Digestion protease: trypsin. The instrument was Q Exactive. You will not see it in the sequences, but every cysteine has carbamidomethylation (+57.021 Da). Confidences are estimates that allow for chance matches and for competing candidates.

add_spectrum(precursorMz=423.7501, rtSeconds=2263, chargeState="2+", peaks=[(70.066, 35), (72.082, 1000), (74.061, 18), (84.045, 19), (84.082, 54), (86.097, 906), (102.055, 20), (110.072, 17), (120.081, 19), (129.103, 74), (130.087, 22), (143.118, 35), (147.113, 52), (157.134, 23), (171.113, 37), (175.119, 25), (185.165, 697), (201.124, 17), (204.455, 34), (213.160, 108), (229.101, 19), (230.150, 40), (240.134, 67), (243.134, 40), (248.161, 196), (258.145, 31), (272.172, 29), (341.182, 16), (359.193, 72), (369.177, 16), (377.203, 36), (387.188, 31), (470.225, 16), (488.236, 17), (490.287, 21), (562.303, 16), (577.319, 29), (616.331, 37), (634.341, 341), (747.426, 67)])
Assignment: VLGSLETK, confident, 99%
PTMs: none
Molecular formula: C37H67N9O13
Monoisotopic mass: 845.4858 Da
Share of listed intensity explained: 94%
Bonds covered: 7 of 7
Neutral mass: 845.486 Da
Matched peaks: {"immonium V": 72.082, "immonium L/I": 86.097, "a2": 185.165, "y6": 634.341, "y2": 248.161, "b2": 213.160, "y1-H2O": 129.103, "y3-H2O": 359.193, "y7": 747.426, "internal LGS-H2O": 240.134, "immonium K-NH3": 84.082, "y1": 147.113, "y2-H2O": 230.150, "internal LE": 243.134, "y6-H2O": 616.331, "internal LG": 171.113, "y3": 377.203, "internal LG-CO": 143.118, "internal LGS": 258.145, "internal GSLE": 387.188, "y5": 577.319, "y1-NH3": 130.087, "y4": 490.287, "immonium E": 102.055, "immonium E-H2O": 84.045, "immonium T": 74.061, "internal SL": 201.124}